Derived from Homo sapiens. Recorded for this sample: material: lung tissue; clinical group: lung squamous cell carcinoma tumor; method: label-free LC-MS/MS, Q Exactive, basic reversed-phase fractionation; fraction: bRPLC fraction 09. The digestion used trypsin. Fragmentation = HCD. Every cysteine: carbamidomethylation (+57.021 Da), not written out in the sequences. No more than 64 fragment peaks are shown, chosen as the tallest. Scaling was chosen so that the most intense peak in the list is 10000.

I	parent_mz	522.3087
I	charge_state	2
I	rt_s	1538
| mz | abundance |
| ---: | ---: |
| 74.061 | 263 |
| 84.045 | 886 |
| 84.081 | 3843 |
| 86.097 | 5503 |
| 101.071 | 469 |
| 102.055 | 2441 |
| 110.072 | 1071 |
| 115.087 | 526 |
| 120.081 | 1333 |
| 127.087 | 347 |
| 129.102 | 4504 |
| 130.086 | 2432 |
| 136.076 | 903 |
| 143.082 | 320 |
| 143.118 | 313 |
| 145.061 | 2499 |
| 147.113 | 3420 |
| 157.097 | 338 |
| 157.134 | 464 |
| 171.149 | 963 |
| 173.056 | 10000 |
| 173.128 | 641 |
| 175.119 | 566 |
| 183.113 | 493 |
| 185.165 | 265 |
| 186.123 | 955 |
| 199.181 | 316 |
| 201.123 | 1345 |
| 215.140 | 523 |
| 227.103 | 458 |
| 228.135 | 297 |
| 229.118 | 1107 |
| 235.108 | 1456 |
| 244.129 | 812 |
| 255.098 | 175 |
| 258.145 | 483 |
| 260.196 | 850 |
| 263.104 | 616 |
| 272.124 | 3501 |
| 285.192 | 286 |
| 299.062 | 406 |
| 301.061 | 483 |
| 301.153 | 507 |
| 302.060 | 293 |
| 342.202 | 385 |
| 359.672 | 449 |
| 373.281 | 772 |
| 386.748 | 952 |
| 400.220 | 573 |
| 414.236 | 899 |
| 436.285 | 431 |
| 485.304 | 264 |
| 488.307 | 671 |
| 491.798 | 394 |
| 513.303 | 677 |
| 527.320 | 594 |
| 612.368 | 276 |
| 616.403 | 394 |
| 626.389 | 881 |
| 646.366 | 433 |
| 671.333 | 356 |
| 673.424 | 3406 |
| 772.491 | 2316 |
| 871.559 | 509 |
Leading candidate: (carb)-EVVGKDLLK (confidence 0.99)
Mods: carbamylation on the N-terminus | Formula: C46H82N12O15 | Theoretical neutral mass: 1042.6023 Da | Precursor mass error: +0.6 ppm | Backbone bonds with an ion: 8 of 8 | Organism: Homo sapiens | Order not shown by the fragments: none
Marked peaks: 84.045 [imm. E-H2O] | 84.081 [imm. K-NH3] | 86.097 [imm. L/I] | 102.055 [imm. E] | 129.102 [y1-H2O+] | 130.086 [y1-NH3+] | 145.061 [a1+] | 147.113 [y1+] | 157.097 [int. VG] | 173.056 [b1+] | 186.123 [int. GK] | 201.123 [int. DL-CO] | 229.118 [int. DL] | 244.129 [a2+] | 260.196 [y2+] | 272.124 [b2+] | 285.192 [int. VGK] | 301.153 [int. GKD] | 342.202 [int. DLL] | 373.281 [y3+] | 386.748 [y7++] | 400.220 [int. VGKD] | 414.236 [int. GKDL] | 436.285 [y8++] | 488.307 [y4+] | 513.303 [p-H2O++] | 616.403 [y5+] | 671.333 [b6+] | 673.424 [y6+] | 772.491 [y7+] | 871.559 [y8+]